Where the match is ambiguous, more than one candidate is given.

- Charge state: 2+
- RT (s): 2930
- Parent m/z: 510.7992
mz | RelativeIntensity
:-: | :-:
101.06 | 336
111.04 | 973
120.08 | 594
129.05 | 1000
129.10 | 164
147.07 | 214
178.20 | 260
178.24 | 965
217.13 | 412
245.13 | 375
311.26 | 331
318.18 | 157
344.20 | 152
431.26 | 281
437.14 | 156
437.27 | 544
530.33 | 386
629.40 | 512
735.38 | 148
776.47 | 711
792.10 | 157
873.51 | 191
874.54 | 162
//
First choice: FPFVVLGNK (prob. 0.99)
Mods: none
Elemental formula: C51H77N11O11
Calculated monoisotopic mass: 1019.5804 Da
Mass error: +3.4 ppm
Bond coverage: 6 of 8
Protein: Uncharacterized protein (I4F81_008233, A0ACC3C7D3)
Residues the ladder does not order: G7-K9
Explained peaks: {"120.08": "imm(F)", "129.10": "y1-H2O", "217.13": "a2", "245.13": "b2", "318.18": "y3", "344.20": "int. PFV", "431.26": "y4", "437.27": "y8^2", "530.33": "y5", "629.40": "y6", "776.47": "y7", "873.51": "y8"}

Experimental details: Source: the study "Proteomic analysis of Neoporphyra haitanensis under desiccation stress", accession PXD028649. The material is from Pyropia haitanensis. Experimental condition: material: thalli; treatment: hydrated (control). Protein cleavage by trypsin. Precursors were fragmented using HCD; instrument: Orbitrap Fusion Lumos.